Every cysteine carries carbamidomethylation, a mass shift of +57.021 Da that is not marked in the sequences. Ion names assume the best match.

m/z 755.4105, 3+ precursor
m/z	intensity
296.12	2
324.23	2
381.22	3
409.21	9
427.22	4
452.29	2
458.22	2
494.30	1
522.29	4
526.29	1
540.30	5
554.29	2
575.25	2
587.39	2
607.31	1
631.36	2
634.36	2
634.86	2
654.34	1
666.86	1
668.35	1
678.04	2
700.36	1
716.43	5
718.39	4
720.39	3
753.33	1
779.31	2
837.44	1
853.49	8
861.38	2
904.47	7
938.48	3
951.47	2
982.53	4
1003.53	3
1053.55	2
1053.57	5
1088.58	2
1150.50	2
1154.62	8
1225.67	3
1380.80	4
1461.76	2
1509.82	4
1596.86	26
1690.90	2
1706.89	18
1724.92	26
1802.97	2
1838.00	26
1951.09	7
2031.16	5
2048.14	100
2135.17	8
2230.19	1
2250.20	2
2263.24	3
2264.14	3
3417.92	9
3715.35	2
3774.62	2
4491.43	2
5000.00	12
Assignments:
- 296.12: b3-H2O
- 324.23: internal PLL
- 409.21: b4-H2O
- 427.22: b4
- 452.29: internal PLLQ
- 458.22: internal LQSE
- 522.29: b5-H2O
- 540.30: b5
- 587.39: y5
- 634.36: y11(2+)
- 634.86: y11(2+) isotope
- 668.35: b6
- 716.43: y6
- 853.49: y7
- 982.53: y8
- 1053.57: y9
- 1154.62: y10
- 1380.80: y12
- 1509.82: y13
- 1596.86: y14
- 1706.89: y15-H2O
- 1724.92: y15
- 1838.00: y16
- 1951.09: y17
- 2048.14: y18
- 2135.17: y19
Proposed peptide: ESPLLQSELLTAEHELSVLR (secure, 99%)
Molecular formula: C99H166N26O34 | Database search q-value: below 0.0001 | Order not fixed by the main ion series: L16-R20

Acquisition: Organism of origin: Adineta vaga. The sample: material: whole animal soluble protein extract. The proteins underwent trypsin digestion. The mass spectrometer used for acquisition was timsTOF Pro.